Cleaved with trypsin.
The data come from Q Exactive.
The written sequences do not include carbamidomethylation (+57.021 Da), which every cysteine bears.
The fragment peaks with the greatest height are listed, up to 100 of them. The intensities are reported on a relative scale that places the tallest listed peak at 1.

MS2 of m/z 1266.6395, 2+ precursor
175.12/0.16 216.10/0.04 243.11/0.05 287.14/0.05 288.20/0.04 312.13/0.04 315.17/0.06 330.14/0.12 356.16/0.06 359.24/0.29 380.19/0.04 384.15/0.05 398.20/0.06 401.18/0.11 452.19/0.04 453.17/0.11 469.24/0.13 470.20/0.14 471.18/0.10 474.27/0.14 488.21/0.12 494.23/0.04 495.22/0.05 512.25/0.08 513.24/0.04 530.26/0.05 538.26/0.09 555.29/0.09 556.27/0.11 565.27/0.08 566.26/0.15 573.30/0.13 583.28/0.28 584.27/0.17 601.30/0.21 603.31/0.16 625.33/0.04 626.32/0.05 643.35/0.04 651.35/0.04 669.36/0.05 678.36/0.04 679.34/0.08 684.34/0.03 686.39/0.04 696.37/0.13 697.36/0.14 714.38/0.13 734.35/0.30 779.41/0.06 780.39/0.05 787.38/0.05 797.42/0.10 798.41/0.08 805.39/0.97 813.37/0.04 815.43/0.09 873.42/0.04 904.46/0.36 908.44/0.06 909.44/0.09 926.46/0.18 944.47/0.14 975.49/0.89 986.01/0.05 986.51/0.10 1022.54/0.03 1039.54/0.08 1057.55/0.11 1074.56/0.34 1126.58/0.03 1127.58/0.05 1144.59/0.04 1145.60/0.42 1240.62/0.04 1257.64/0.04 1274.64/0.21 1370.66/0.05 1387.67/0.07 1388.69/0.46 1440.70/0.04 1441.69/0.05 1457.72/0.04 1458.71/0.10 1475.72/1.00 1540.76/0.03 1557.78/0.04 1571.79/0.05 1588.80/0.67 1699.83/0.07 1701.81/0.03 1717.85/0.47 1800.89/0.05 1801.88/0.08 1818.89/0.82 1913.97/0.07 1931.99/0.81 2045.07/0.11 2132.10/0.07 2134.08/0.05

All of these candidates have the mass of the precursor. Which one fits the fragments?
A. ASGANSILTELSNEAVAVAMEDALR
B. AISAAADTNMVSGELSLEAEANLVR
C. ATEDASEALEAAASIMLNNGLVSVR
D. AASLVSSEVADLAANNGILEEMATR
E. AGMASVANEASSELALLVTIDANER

Best fit: A
Matches among the b and y ions: 33 for A, 2 for B, 3 for C, 1 for D and 1 for E.

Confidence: very strong
Ion assignments: y1 175.12 | b3 216.10 | int GAN 243.11 | b4 287.14 | y2 288.20 | int NSI 315.17 | int SGAN 330.14 | y3 359.24 | b5-NH3 384.15 | b5 401.18 | b6-H2O 470.20 | b6-NH3 471.18 | y4 474.27 | b6 488.21 | a7 573.30 | b7-H2O 583.28 | b7-NH3 584.27 | b7 601.30 | y5 603.31 | a8 686.39 | b8-H2O 696.37 | b8-NH3 697.36 | b8 714.38 | y6 734.35 | y7-H2O 787.38 | b9-H2O 797.42 | b9-NH3 798.41 | y7 805.39 | b9 815.43 | y8 904.46 | b10-H2O 926.46 | b10 944.47 | y9 975.49 | b11-H2O 1039.54 | b11 1057.55 | y10 1074.56 | b12-H2O 1126.58 | b12 1144.59 | y11 1145.60 | b13-H2O 1240.62 | precursor-H2O 2+ 1257.64 | y12 1274.64 | b14-NH3 1370.66 | b14 1387.67 | y13 1388.69 | b15-H2O 1440.70 | b15-NH3 1441.69 | b15 1458.71 | y14 1475.72 | b16-NH3 1540.76 | b16 1557.78 | y15 1588.80 | y16-H2O 1699.83 | y16 1717.85 | y17-H2O 1800.89 | y17-NH3 1801.88 | y17 1818.89 | y18-H2O 1913.97 | y18 1931.99 | y19 2045.07 | y20 2132.10